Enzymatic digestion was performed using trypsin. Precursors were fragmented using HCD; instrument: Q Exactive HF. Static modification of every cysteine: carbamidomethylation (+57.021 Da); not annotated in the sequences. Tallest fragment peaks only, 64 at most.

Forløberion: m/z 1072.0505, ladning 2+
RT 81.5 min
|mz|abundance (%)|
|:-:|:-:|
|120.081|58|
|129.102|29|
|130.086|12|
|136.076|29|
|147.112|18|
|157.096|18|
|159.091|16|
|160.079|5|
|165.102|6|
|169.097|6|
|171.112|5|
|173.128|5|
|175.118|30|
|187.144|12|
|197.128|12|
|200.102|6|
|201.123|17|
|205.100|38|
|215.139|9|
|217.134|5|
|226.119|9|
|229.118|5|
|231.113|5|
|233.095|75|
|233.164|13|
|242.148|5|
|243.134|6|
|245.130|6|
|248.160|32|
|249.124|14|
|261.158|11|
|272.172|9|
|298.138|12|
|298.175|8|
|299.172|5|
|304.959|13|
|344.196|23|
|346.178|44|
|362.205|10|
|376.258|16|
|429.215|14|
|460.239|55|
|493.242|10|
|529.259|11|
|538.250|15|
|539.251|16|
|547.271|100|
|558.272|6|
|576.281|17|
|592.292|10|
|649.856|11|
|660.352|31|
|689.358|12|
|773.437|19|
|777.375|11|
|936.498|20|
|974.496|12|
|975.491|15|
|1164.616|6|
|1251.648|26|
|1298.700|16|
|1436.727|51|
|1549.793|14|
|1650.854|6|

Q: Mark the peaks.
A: 120.081 is immonium F; 129.102 is y1-H2O; 130.086 is y1-NH3; 136.076 is immonium Y; 147.112 is y1; 171.112 is int IG; 173.128 is int IS-CO; 187.144 is int TI-CO; 197.128 is int TI-H2O; 201.123 is int IS; 205.100 is a2; 215.139 is int TI; 217.134 is int ML-CO; 229.118 is int EV; 231.113 is int FT-H2O; 233.095 is b2; 233.164 is int LF-CO; 245.130 is int ML; 248.160 is y2; 249.124 is int FT; 261.158 is int LF; 298.175 is int ISP; 299.172 is int IGQ; 344.196 is int LFT-H2O; 346.178 is b3; 362.205 is int LFT; 460.239 is y4; 493.242 is b4; 529.259 is y5-H2O; 547.271 is y5; 576.281 is b5-H2O; 660.352 is y6; 689.358 is b6-H2O; 773.437 is y7; 936.498 is y8; 1164.616 is y10; 1251.648 is y11; 1436.727 is y13; 1549.793 is y14; 1650.854 is y15

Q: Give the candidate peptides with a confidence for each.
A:
#1 TMLFTIGQSEVYLISPDTK, secure